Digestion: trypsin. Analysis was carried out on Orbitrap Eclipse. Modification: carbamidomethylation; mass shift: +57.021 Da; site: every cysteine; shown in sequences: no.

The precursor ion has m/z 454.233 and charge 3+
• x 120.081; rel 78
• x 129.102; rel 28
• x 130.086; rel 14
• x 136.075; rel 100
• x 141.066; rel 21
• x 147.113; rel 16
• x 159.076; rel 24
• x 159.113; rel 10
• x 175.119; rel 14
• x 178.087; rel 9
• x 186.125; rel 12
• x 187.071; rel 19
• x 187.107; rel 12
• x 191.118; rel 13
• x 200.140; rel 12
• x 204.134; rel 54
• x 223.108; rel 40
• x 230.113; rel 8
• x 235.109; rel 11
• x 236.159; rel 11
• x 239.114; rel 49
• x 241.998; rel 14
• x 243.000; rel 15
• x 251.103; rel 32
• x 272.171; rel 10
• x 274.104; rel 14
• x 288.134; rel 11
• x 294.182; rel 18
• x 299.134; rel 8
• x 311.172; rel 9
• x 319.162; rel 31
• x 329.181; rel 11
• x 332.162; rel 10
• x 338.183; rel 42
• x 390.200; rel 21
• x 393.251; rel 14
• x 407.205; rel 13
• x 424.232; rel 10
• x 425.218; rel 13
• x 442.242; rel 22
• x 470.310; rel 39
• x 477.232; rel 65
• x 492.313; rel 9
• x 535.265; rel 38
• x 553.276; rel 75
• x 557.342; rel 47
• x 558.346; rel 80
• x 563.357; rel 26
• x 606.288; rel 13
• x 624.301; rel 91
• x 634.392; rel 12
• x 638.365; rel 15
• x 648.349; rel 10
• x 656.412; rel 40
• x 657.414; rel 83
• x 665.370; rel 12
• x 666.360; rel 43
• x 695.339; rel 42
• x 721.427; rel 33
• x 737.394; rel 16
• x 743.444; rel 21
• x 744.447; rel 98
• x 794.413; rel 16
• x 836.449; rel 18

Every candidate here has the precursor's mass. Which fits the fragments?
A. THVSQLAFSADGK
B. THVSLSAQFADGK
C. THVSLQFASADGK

THVSQLAFSADGK, option A.

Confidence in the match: firm
Marked peaks:
* 624.301 = y6
* 120.081 = F immonium
* 553.276 = b5
* 477.232 = y5
* 204.134 = y2
* 239.114 = b2
* 666.360 = b6
* 338.183 = b3
* 695.339 = y7
* 535.265 = b5-18
* 319.162 = y3
* 129.102 = y1-18
* 159.076 = int(SA)
* 390.200 = y4
* 141.066 = int(SA-18)
* 187.071 = int(AD)
* 147.113 = y1
* 737.394 = b7
* 638.365 = a6
* 274.104 = int(SAD)
* 130.086 = y1-17
* 407.205 = b4-18
* 425.218 = b4
* 606.288 = y6-18
* 186.125 = y2-18
* 187.107 = y2-17
* 235.109 = int(FS)
* 329.181 = int(SQL)
* 648.349 = b6-18
* 311.172 = int(SQL-18)
* 230.113 = y5-18(2+)
Probably co-isolated: YSVSPVVR (2+, m/z 453.76): y1 175.119, b2 251.103, y4 470.310, y5 557.342, y6 656.412, y7 743.444